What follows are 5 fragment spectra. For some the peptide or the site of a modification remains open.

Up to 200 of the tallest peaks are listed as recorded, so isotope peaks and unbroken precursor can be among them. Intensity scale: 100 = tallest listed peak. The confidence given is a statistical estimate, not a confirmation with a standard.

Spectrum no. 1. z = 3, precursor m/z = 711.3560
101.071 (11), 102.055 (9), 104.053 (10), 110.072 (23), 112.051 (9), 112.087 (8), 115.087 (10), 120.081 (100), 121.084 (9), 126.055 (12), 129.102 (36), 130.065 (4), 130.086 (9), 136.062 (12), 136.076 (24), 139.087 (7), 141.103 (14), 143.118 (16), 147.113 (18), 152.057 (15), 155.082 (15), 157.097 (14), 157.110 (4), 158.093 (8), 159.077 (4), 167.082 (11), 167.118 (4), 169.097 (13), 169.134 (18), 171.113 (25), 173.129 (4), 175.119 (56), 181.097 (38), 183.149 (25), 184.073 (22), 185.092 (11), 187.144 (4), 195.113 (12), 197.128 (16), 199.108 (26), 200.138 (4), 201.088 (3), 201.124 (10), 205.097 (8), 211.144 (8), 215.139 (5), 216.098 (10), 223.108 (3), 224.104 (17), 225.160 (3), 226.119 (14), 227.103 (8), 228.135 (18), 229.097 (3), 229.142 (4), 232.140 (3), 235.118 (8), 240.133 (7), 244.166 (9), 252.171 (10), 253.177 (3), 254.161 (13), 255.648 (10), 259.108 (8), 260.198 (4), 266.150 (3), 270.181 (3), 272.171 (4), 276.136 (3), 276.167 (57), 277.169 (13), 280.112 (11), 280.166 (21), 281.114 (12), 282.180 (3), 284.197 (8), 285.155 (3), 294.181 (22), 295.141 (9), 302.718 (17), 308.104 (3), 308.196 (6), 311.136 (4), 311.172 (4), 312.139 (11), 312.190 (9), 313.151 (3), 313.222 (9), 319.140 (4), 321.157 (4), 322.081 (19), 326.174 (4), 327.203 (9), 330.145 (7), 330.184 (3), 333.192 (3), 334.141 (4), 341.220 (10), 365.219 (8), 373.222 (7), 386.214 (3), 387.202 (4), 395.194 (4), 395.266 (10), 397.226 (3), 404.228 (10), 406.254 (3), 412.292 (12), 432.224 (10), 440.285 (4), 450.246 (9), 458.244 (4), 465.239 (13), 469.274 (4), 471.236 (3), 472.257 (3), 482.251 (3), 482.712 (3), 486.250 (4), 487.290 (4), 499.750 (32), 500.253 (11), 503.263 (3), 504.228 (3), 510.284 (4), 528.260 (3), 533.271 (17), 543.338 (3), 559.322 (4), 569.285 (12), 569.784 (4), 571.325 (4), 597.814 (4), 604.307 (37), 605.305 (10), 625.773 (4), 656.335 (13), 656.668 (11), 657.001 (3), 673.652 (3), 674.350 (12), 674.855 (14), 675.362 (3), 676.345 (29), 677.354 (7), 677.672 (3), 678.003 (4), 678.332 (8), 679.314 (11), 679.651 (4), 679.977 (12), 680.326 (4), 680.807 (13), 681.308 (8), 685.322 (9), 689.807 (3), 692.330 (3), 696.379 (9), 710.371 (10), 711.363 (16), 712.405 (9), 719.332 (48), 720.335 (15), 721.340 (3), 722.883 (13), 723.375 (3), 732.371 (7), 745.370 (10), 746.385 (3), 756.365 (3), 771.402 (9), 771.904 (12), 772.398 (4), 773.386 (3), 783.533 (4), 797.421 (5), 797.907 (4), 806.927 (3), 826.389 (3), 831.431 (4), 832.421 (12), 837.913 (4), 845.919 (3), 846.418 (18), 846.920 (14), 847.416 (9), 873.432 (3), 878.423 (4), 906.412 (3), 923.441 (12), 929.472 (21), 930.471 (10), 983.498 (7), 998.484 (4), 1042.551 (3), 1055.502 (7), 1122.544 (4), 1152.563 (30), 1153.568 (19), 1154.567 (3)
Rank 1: VGLGIMPTIPGS(+79.97)PIDATQER
Reliability: 95%
Monoisotopic mass: 2131.0385 Da
Ions assigned:
175.119 → y1
432.224 → y3
533.271 → y4
604.307 → y5
719.332 → y6
832.421 → y7
929.472 → y8
465.239 → y8++
625.773 → y11++
678.332 → y19+++
157.097 → b2
270.181 → b3
327.203 → b4
440.285 → b5
571.325 → b6
157.110 → y1-H2O
158.093 → y1-NH3
998.484 → y9-H3PO4
499.750 → y9-H3PO4++
1055.502 → y10-H3PO4
528.260 → y10-H3PO4++
1152.563 → y11-H3PO4
732.371 → y14-H3PO4++
797.907 → y15-H3PO4++
923.441 → y17-NH3++
139.087 → b2-H2O
252.171 → b3-H2O
129.102 → a2
412.292 → a5
543.338 → a6
228.135 → int(GLG)
284.197 → int(LGI)
294.181 → int(PTI-H2O)
312.190 → int(PTI)
322.081 → int(PGS(+79.97))
326.174 → int(PID)
341.220 → int(GLGI)
101.071 → imm. Q
102.055 → imm. E
104.053 → imm. M
112.087 → imm. R-NH3
253.177 → b3-H2O 13C
500.253 → y9-H3PO4++ 13C
605.305 → y5 13C
720.335 → y6 13C
721.340 → y6 13C2
930.471 → y8 13C
1153.568 → y11-H3PO4 13C
1154.567 → y11-H3PO4 13C2

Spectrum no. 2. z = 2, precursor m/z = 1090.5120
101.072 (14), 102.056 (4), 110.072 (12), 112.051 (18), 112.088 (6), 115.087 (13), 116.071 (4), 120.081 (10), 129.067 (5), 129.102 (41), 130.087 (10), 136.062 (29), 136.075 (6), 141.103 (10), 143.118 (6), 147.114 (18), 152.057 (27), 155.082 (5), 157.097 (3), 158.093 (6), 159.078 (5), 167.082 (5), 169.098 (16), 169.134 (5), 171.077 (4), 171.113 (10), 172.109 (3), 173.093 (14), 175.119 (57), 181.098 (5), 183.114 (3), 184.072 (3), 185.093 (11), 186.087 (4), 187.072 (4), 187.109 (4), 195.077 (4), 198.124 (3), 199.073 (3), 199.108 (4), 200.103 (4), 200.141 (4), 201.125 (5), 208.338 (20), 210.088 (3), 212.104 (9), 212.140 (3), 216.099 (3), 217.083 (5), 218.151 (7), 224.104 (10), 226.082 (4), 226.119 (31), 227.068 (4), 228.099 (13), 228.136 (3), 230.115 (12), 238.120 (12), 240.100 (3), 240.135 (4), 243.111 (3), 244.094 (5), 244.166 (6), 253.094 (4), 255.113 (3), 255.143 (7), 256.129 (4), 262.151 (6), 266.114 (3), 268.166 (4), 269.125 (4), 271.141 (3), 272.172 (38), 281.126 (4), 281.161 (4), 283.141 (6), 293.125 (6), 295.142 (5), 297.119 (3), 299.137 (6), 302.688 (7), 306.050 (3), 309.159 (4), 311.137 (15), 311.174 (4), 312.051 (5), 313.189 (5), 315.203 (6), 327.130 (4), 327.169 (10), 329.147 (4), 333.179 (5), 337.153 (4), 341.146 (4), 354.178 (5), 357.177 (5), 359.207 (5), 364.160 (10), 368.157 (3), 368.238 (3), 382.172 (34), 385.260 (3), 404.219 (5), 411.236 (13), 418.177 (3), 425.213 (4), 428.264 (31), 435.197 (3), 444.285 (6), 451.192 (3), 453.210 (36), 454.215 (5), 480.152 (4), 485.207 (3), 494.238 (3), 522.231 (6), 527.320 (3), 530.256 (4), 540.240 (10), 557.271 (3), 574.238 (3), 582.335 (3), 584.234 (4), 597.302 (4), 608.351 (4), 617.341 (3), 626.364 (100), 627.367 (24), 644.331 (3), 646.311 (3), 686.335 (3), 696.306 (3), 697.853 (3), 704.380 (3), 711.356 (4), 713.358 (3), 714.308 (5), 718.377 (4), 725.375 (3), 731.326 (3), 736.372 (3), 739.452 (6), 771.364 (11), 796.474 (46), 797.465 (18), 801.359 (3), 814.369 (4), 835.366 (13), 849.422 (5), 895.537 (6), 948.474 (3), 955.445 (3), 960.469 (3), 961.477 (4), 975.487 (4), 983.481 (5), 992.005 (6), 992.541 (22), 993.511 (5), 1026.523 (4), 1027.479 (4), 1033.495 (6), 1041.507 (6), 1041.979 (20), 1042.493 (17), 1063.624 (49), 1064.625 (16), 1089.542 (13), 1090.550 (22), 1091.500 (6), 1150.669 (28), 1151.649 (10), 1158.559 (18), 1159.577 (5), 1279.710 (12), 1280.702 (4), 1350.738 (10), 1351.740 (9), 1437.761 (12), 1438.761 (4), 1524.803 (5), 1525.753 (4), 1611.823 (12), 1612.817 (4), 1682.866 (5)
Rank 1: ATS(+79.97)SAASSSAESPAVGIPTPGVR
Reliability: 65%
Close rivals: ATSS(+79.97)AASSSAESPAVGIPTPGVR (30%)
Ions assigned (top candidate):
175.119 → y1
428.264 → y4
626.364 → y6
739.452 → y7
796.474 → y8
895.537 → y9
1063.624 → y11
1150.669 → y12
1279.710 → y13
1350.738 → y14
1437.761 → y15
1524.803 → y16
1611.823 → y17
1682.866 → y18
173.093 → b2
158.093 → y1-NH3
411.236 → y4-NH3
608.351 → y6-H2O
155.082 → b2-H2O
329.147 → b4-H3PO4
480.152 → b5-H2O
1041.507 → precursor-H3PO4++
212.104 → int(SAA-H2O)
228.136 → int(AVG)
230.115 → int(SAA)
238.120 → int(SPA-H2O)
256.129 → int(SPA)
268.166 → int(PAV)
102.056 → imm. E
112.088 → imm. R-NH3
627.367 → y6 13C
1064.625 → y11 13C
1351.740 → y14 13C
1438.761 → y15 13C
1612.817 → y17 13C

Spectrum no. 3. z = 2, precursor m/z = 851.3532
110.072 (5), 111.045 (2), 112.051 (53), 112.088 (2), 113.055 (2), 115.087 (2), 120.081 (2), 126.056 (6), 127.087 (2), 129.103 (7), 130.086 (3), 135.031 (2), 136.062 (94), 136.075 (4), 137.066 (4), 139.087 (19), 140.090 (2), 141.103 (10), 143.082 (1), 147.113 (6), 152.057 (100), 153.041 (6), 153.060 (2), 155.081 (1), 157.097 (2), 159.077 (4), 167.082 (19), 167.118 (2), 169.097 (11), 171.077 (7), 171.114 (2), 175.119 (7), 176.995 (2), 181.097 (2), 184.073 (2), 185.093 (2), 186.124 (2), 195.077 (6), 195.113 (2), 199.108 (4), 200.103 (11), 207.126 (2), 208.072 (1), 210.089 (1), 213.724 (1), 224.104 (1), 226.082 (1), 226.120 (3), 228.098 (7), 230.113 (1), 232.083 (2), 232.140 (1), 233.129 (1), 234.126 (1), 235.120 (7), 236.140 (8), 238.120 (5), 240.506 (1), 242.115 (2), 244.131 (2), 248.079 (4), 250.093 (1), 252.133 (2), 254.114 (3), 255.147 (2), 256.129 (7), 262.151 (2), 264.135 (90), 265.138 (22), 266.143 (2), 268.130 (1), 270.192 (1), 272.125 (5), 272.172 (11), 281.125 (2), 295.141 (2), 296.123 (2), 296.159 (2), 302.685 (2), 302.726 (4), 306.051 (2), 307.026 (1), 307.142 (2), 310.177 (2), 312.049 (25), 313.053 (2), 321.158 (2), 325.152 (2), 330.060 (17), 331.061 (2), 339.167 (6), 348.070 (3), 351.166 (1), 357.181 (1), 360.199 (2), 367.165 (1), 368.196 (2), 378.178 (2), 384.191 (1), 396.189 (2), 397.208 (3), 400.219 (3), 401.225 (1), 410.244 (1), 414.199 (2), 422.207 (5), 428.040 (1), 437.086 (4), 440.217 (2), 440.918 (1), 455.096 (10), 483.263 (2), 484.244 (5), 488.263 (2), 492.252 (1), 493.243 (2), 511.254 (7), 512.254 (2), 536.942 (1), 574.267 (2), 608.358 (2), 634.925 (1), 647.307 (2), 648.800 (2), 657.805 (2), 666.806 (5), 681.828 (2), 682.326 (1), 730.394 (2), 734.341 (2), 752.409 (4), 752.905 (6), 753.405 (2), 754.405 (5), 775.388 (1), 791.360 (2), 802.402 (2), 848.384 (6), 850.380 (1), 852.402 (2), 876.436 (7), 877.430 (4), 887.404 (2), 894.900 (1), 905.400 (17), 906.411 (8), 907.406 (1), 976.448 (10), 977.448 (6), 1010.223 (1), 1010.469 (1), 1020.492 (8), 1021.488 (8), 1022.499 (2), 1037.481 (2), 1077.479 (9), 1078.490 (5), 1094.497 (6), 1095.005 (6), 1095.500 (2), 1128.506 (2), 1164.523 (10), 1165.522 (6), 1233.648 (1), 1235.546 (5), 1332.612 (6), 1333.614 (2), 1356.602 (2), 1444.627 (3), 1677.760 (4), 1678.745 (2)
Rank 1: TS(+79.97)TPASTAGGGSYSSYK
Reliability: 45%
Close rivals: T(+79.97)STPASTAGGGSYSSYK (25%); TST(+79.97)PASTAGGGSYSSYK (20%)
Ions assigned (top candidate):
147.113 → y1
310.177 → y2
397.208 → y3
484.244 → y4
647.307 → y5
734.341 → y6
791.360 → y7
848.384 → y8
905.400 → y9
976.448 → y10
1077.479 → y11
1164.523 → y12
1235.546 → y13
1332.612 → y14
666.806 → y14++
129.103 → y1-H2O
130.086 → y1-NH3
887.404 → y9-H2O
657.805 → y14-H2O++
171.077 → b2-H3PO4
272.125 → b3-H3PO4
440.217 → b5-H3PO4
136.075 → imm. Y
906.411 → y9 13C
977.448 → y10 13C
1078.490 → y11 13C
1165.522 → y12 13C
1333.614 → y14 13C

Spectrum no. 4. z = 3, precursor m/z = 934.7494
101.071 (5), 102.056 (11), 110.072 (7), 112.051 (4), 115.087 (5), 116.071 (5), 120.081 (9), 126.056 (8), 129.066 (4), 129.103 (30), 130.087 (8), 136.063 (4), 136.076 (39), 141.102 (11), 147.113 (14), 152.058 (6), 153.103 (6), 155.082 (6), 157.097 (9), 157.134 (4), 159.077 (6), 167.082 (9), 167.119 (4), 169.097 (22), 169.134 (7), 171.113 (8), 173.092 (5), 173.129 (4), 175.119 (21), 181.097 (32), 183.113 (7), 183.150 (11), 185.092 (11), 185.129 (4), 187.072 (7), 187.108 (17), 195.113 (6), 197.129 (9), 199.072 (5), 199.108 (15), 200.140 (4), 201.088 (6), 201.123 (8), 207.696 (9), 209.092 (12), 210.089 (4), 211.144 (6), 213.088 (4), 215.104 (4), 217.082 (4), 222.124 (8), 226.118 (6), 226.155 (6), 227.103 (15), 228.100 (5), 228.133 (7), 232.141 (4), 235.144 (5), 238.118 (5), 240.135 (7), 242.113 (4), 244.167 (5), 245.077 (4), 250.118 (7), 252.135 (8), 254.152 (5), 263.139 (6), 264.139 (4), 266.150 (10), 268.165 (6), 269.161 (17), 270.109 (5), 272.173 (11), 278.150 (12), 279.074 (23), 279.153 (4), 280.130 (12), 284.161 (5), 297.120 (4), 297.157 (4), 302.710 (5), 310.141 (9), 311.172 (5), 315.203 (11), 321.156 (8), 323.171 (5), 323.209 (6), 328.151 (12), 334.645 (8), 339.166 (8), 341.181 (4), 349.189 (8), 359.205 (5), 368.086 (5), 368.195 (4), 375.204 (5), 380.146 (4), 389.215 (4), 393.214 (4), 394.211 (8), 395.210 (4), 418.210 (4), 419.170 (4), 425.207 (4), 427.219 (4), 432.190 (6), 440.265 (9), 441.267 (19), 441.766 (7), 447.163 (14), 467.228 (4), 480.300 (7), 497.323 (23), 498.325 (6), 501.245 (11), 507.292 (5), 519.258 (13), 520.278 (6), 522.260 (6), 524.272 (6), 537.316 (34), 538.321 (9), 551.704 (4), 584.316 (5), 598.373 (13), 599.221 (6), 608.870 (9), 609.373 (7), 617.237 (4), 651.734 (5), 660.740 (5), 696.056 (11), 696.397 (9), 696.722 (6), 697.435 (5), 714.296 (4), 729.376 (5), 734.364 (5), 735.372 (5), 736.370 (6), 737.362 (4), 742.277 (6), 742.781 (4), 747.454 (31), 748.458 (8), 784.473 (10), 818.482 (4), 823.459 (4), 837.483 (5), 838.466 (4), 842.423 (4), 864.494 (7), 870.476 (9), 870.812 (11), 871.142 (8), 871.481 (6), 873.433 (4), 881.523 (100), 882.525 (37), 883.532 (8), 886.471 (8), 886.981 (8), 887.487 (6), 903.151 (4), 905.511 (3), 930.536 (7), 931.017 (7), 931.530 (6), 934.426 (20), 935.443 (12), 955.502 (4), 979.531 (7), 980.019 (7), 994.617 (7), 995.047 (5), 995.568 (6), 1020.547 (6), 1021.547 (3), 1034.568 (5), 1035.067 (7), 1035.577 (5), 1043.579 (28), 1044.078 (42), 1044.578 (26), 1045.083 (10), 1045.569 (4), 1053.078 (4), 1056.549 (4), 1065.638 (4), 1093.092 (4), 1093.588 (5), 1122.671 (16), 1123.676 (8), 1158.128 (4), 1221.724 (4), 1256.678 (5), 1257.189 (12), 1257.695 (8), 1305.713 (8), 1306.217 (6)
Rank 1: AES(+79.97)PSDRS(+79.97)PDSEYVGALPSVTPPKR
Reliability: 40%
Close rivals: AES(+79.97)PS(+79.97)DRSPDSEYVGALPSVTPPKR (15%); AES(+79.97)PSDRSPDS(+79.97)EYVGALPSVTPPKR (10%); AES(+79.97)PSDRSPDSEY(+79.97)VGALPSVTPPKR (10%)
Ions assigned (top candidate):
175.119 → y1
497.323 → y4
598.373 → y5
697.435 → y6
784.473 → y7
881.523 → y8
441.267 → y8++
994.617 → y9
1065.638 → y10
1122.671 → y11
1221.724 → y12
201.088 → b2
368.086 → b3
480.300 → y4-NH3
864.494 → y8-NH3
270.109 → b3-H3PO4
660.740 → b12-H3PO4++
742.277 → b13-H3PO4++
173.092 → a2
266.150 → int(PSV-H2O)
284.161 → int(PSV)
323.209 → int(PPK)
380.146 → int(SEY)
102.056 → imm. E
136.076 → imm. Y
441.766 → y8++ 13C
498.325 → y4 13C
742.781 → b13-H3PO4++ 13C
882.525 → y8 13C
883.532 → y8 13C2
1123.676 → y11 13C

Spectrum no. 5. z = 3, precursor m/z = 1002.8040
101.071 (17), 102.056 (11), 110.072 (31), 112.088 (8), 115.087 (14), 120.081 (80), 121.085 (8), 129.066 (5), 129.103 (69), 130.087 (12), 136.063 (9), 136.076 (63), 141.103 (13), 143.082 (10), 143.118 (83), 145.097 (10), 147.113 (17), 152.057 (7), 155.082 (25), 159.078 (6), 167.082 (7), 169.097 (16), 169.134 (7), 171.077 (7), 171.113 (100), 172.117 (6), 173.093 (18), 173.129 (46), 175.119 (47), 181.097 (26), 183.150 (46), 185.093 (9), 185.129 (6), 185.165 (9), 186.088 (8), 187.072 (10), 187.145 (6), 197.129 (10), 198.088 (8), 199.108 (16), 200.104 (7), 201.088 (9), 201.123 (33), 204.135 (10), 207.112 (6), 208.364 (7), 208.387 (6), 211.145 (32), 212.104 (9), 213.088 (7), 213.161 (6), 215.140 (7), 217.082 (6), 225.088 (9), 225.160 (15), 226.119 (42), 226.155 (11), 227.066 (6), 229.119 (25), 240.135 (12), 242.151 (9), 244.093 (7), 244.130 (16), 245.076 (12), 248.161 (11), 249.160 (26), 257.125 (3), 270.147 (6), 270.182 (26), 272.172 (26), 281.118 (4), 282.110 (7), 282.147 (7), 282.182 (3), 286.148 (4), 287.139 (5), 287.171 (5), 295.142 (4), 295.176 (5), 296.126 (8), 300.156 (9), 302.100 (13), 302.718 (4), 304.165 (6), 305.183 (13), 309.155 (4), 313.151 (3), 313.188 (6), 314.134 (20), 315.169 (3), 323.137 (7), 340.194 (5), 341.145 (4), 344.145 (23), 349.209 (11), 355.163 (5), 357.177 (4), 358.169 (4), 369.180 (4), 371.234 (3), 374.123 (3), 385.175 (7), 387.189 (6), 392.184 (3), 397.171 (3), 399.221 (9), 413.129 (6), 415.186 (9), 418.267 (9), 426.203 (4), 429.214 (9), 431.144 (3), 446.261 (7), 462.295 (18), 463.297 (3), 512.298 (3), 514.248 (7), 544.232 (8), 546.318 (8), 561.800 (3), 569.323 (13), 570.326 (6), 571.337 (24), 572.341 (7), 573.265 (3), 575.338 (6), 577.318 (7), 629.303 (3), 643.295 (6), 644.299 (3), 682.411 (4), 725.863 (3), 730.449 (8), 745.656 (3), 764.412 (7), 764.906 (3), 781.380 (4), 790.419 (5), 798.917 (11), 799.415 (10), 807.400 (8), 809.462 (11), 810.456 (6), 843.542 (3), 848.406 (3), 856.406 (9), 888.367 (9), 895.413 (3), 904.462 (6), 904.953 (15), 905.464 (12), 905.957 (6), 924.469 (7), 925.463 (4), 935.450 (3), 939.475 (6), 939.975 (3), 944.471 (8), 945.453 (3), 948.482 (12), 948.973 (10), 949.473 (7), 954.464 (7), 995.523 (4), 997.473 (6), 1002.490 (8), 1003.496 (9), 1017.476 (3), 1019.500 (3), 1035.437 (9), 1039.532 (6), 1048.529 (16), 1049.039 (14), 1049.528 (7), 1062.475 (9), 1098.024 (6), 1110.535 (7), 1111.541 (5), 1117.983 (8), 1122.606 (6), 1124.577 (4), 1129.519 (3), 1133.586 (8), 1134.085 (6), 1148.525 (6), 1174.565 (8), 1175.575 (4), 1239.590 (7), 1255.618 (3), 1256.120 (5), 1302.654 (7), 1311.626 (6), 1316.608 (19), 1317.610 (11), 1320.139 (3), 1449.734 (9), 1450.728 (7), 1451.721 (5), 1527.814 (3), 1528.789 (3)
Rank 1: AVVEDEGISLSPDS(+79.97)PKKTEHTEDLTTK
Reliability: 90%
Monoisotopic mass: 3005.4118 Da
Ions assigned:
147.113 → y1
248.161 → y2
349.209 → y3
462.295 → y4
577.318 → y5
944.471 → y8
1174.565 → y10
1302.654 → y11
1527.814 → y13
764.412 → y13++
997.473 → y17++
171.113 → b2
270.182 → b3
399.221 → b4
514.248 → b5
643.295 → b6
129.103 → y1-H2O
130.087 → y1-NH3
798.917 → y14-H3PO4++
904.953 → y16-H3PO4++
948.482 → y17-H3PO4++
1048.529 → y19-H3PO4++
1133.586 → y21-H3PO4++
1255.618 → y23-H3PO4++
1320.139 → y24-H3PO4++
143.118 → a2
282.147 → int(EGI-H2O)
300.156 → int(EGI)
302.100 → int(DEG)
344.145 → int(VED)
374.123 → int(EDE)
387.189 → int(EGIS)
415.186 → int(DEGI)
431.144 → int(EDEG)
102.056 → imm. E
110.072 → imm. H
172.117 → b2 13C
463.297 → y4 13C
644.299 → b6 13C
799.415 → y14-H3PO4++ 13C
1049.039 → y19-H3PO4++ 13C
1134.085 → y21-H3PO4++ 13C
1175.575 → y10 13C
1256.120 → y23-H3PO4++ 13C

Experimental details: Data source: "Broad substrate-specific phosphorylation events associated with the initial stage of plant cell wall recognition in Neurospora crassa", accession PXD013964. The sample was sourced from Neurospora crassa. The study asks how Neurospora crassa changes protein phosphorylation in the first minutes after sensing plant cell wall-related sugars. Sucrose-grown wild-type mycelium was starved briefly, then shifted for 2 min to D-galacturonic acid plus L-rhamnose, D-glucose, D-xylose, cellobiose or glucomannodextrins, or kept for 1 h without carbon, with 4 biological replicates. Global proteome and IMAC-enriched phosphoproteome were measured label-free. enzyme=trypsin. Instrument | Q Exactive.